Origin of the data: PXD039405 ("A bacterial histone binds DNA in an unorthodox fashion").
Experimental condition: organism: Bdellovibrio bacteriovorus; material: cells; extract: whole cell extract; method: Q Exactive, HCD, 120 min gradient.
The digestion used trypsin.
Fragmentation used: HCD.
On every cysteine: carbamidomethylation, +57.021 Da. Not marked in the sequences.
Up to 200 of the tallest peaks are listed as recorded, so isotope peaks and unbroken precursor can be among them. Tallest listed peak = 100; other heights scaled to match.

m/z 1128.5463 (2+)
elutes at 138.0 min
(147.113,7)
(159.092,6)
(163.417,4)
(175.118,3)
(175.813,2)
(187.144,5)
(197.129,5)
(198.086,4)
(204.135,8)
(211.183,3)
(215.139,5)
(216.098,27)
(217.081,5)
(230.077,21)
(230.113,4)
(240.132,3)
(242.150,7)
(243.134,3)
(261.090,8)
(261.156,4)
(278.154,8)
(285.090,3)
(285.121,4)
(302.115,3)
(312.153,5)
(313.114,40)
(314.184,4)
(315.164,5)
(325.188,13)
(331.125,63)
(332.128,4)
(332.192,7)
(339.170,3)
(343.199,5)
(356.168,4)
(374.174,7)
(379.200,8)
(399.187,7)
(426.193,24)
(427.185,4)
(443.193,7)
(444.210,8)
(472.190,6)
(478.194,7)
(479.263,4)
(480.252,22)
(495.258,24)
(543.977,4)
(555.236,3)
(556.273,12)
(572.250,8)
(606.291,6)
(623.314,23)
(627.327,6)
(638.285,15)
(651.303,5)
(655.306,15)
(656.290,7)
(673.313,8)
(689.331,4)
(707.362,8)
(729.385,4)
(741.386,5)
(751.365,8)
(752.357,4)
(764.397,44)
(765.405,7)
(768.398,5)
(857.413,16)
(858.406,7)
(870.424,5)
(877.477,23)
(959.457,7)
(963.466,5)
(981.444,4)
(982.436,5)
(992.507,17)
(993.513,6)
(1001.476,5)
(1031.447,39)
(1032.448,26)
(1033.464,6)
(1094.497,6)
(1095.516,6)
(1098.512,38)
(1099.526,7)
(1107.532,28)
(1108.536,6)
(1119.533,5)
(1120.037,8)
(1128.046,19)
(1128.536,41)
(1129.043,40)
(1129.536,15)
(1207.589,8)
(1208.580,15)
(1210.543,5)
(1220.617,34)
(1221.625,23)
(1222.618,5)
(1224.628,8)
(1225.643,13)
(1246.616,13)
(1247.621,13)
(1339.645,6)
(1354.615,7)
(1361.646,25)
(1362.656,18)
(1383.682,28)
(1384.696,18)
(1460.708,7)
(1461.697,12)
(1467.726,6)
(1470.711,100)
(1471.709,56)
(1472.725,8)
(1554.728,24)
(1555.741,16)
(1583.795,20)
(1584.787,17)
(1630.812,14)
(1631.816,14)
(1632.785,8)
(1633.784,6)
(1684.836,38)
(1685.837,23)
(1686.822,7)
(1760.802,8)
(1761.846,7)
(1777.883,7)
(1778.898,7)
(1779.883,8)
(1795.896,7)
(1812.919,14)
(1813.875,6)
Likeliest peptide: DNTLQTISYLDDIGNLTTMK [highly likely, 90%]
Elemental formula: C96H158N24O36S
Monoisotopic mass: 2255.0991 Da
Share of listed intensity explained: 48%
Cleavages seen: 16 of 19
Protein: Lipoprotein carrier protein LolA (B9G79_00505, A0A1Z3N3U1)
Residues: 169-188
Measured neutral mass: 2255.078 Da
Assignments:
147.11,y1
187.14,int TL-CO
197.13,int TL-H2O
198.09,int NT-H2O
215.14,int TL
216.10,int NT
230.08,b2
230.11,int QT
242.15,int LQ
278.15,y2
313.11,b3-H2O
325.19,int TLQ-H2O
331.13,b3
332.13,b3 13C
343.20,int TLQ
379.20,y3
426.19,b4-H2O
427.19,b4-NH3
444.21,b4
480.25,y4
555.24,b5-NH3
655.31,b6-H2O
656.29,b6-NH3
673.31,b6
764.40,y7
765.41,y7 13C
877.48,y8
992.51,y9
993.51,y9 13C
1107.53,y10
1108.54,y10 13C
1120.04,precursor-NH3^2
1220.62,y11
1221.63,y11 13C
1222.62,y11 13C2
1383.68,y12
1384.70,y12 13C
1470.71,y13
1471.71,y13 13C
1583.80,y14
1584.79,y14 13C
1684.84,y15
1685.84,y15 13C